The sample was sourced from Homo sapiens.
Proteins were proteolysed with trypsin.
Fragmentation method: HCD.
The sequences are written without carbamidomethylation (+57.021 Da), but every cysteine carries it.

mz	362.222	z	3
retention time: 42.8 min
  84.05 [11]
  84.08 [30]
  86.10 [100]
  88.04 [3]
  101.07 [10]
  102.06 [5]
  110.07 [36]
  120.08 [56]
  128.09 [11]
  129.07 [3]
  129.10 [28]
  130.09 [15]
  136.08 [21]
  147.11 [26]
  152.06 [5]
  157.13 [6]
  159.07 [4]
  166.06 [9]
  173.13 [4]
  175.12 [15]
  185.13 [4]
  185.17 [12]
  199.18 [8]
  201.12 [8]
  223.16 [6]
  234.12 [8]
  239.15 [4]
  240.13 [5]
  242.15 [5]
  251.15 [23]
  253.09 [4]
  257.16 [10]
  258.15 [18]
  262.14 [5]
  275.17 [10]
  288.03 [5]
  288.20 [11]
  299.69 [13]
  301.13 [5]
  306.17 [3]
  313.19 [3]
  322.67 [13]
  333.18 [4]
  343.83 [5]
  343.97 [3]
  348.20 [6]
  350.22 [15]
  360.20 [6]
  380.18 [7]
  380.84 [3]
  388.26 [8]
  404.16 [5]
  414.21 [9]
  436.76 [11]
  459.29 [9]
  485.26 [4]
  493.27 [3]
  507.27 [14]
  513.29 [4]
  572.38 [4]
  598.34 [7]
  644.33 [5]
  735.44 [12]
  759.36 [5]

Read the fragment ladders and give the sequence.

The precursor is at m/z 362.222, its charge is 3+, and its neutral mass is 1083.644 Da.

y ladder, starting at 19.018 for water plus a proton, read from the C-terminus:
y1 147.11: +128.09 = K
y2 275.17: +128.06 = Q
y3 388.26: +113.09 = L/I
y4 459.29: +71.03 = A
y5 572.38: +113.09 = L/I
y6 735.44: +163.06 = Y
From the last y ion to the whole peptide (MH+): 349.21 = residues not identified by this step

b-ion series, N-terminus onward, starting at 1.007 (a proton):
b ion 350.22: +349.21 = residues not identified by this step
b ion 513.29: +163.07 = Y

Partial sequence: [349.21]YLALQK. Any L could be I.

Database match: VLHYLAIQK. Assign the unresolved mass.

349.21: VLH, 349.211 by calculation
The whole peptide comes to 1083.644 Da, against 1083.644 measured.

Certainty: confident, 99%
Peak identities: Imm-Q-NH3 84.05; Imm-K-NH3 84.08; Imm-L/I 86.10; Imm-Q 101.07; Imm-H 110.07; y1-H2O+ 129.10; y1-NH3+ 130.09; Imm-Y 136.08; y1+ 147.11; internal LA-CO 157.13; internal LA 185.13; a2+ 185.17; internal LH-CO 223.16; internal IQ 242.15; internal LH 251.15; y2-H2O+ 257.16; y2-NH3+ 258.15; y2+ 275.17; internal HY 301.13; internal AIQ 313.19; internal YLA 348.20; b3+ 350.22; y3+ 388.26; internal LHY 414.21; y4+ 459.29; b4+ 513.29; y5+ 572.38; y6+ 735.44